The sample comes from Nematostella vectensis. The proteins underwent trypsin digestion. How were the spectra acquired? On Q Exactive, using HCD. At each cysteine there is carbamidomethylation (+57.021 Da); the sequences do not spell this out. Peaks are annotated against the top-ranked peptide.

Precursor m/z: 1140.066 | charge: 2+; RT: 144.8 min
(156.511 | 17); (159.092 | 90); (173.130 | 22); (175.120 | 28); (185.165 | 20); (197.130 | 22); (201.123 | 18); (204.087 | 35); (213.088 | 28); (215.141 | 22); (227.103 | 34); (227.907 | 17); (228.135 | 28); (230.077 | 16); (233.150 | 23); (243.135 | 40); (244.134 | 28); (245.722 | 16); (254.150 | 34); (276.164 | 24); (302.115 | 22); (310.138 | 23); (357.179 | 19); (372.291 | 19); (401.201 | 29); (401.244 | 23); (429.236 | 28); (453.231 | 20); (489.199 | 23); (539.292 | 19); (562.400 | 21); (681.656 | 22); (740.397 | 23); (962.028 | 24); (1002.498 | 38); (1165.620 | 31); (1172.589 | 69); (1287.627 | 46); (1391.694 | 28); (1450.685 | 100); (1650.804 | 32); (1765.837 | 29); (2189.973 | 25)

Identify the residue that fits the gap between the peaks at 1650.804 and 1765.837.
The interval measures 115.033 and matches aspartate (D), residue mass 115.027.

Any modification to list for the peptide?
No.

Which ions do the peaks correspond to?
175.120 (y1 +R) | 276.164 (y2 +T) | 740.397 (y6) | 1002.498 (y8 +DF) | 1172.589 (y10 +GI) | 1287.627 (y11 +D) | 1450.685 (y12 +Y) | 1650.804 (y14 +SL) | 1765.837 (y15 +D) | 401.201 (b4) | 254.150 (b3-H2O) | 429.236 (internal IDSL)

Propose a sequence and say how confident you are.
ASIEIDSLYDGIDFYTSITR (almost certain)

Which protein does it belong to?
Heat shock protein 70 (NEMVEDRAFT_v1g195315, A7T144), residues 280 to 299.

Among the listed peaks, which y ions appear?
y1, y2, y6, y8, y10, y11, y12, y14 and y15.

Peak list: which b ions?
b4.

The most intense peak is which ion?
The signal at m/z 1450.685 corresponds to y12, namely the last 12 residues (YDGIDFYTSITR), charge 1+.